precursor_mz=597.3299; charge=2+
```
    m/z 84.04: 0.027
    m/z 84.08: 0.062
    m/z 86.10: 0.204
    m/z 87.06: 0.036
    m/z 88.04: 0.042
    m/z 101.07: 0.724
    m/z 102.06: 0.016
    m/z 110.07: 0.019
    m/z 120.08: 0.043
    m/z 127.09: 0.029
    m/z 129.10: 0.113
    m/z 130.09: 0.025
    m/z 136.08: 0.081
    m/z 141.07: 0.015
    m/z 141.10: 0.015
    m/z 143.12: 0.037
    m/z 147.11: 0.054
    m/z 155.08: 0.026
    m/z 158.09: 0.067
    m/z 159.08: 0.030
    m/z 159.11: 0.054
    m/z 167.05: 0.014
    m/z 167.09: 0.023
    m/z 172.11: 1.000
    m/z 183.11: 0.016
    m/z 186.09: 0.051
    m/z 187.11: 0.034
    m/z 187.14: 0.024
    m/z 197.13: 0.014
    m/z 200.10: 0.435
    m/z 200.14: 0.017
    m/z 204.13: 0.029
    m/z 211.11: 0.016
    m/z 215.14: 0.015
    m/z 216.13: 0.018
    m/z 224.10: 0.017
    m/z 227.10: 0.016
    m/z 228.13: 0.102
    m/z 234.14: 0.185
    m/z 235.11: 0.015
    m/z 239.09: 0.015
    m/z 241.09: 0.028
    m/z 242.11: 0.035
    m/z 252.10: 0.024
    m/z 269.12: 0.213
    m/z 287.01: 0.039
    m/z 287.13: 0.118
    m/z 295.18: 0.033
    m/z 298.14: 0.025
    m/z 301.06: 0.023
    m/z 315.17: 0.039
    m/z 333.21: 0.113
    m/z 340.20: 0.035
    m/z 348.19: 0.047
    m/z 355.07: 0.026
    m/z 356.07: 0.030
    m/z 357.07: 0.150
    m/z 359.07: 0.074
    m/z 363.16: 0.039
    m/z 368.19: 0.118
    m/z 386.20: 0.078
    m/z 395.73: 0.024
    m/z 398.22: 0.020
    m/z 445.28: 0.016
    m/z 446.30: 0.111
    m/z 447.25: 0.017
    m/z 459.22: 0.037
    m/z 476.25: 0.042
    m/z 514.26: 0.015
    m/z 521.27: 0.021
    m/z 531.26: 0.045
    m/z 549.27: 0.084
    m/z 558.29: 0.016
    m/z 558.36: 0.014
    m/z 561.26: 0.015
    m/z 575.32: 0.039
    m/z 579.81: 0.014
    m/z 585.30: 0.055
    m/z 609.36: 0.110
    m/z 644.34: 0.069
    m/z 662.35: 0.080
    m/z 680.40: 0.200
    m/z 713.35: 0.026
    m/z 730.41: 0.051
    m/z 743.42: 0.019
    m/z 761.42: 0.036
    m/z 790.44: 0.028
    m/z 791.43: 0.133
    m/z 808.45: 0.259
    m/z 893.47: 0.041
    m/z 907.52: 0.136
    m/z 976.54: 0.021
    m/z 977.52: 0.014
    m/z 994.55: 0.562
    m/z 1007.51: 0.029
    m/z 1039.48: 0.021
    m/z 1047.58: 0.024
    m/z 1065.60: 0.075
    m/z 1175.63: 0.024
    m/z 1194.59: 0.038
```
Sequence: [Carbamidomethyl]-AASVQAYLVSK [moderate, 80%]
Measured neutral mass: 1192.645 Da
Assigned peaks: imm Q-NH3 (84.04), imm K-NH3 (84.08), imm L/I (86.10), a1 (101.07), y1-H2O (129.10), y1-NH3 (130.09), imm Y (136.08), internal-AS-H2O (141.07), y1 (147.11), internal-AS (159.08), internal-SV-CO (159.11), a2 (172.11), internal-SV (187.11), b2 (200.10), internal-VQ-CO (200.14), y2-H2O (216.13), internal-VQ (228.13), y2 (234.14), internal-AY (235.11), b3-H2O (269.12), b3 (287.13), internal-SVQ (315.17), y3 (333.21), internal-AYL (348.19), internal-QAY (363.16), b4-H2O (368.19), b4 (386.20), y7-H2O 2+ (395.73), y4 (446.30), internal-QAYL (476.25), b5 (514.26), b6 (585.30), y5 (609.36), y6 (680.40), y7-H2O (790.44), y7-NH3 (791.43), y7 (808.45), y8 (907.52), y9-H2O (976.54), y9-NH3 (977.52), y9 (994.55), y10-H2O (1047.58), y10 (1065.60)

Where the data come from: The sample was obtained from Flavobacterium johnsoniae. Recorded for this sample: strain: CJ1827 (streptomycin-resistant derivative of ATCC 17061); material: cell lysate; medium: Casitone Yeast Extract (CYE); extract: anti-GFP co-immunoprecipitation after DSSO cross-linking. The digestion used trypsin. Tandem mass spectra were obtained on Q Exactive Plus. The software merged each recognised isotope cluster into one peak at charge 1.